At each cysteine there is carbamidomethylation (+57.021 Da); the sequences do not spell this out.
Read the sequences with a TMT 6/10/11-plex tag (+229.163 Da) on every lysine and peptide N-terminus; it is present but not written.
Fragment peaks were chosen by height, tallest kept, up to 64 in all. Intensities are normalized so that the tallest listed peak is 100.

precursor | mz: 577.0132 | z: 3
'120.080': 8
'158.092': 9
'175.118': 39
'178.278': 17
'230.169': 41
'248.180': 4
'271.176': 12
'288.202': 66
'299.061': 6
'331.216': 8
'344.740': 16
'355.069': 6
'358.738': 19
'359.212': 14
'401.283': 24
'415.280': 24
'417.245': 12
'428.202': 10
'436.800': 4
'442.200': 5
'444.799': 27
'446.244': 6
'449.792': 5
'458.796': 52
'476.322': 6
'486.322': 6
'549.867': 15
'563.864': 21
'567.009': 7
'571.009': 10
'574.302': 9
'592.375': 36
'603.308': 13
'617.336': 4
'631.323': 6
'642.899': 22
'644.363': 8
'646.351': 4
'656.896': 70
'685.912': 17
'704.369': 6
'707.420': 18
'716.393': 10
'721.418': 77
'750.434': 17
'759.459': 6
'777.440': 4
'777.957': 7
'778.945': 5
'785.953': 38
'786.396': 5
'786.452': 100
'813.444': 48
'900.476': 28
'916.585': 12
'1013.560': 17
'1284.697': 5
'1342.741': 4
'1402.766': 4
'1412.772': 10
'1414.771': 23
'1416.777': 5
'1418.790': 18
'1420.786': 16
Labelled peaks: y1 +R at 175.118, y2 +L at 288.202, y3 +E at 417.245, y5 +GE at 603.308, y6 +L at 716.393, y7 +P at 813.444, y8 +S at 900.476, y9 +L at 1013.560, y10(2+) +K at 685.912, b1 +E at 359.212, b2(2+) +K at 358.738, b3(2+) +L at 415.280, b4 +S at 916.585, b4(2+) at 458.796, b6(2+) +PL at 563.864, b7(2+) +G at 592.375, b8(2+) +E at 656.896, b9(2+) +E at 721.418, b10(2+) +L at 777.957, y1-17 at 158.092, y2-17 at 271.176, b4-18(2+) at 449.792, a1 at 331.216, parent-18(3+) at 571.009, tag ion at 230.169
Suggested sequence: EKLSPLGEELR - 99%
PTMs: only the fixed ones
Chemical formula: C71[13C]8H135N17[15N]2O23
Precursor error: -0.6 ppm
Explained intensity: 57%
Source protein: Apolipoprotein A-I (APOA1, A0A8C0Q1U9)
Position in protein: 162-172
Measured neutral mass: 1728.018 Da
Peptide ends: one end was not made by the enzyme

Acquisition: Species listed for the study: Canis lupus familiaris and Angiostrongylus vasorum. Enzyme: trypsin. The instrument was Orbitrap Fusion Lumos, and the fragmentation method was HCD.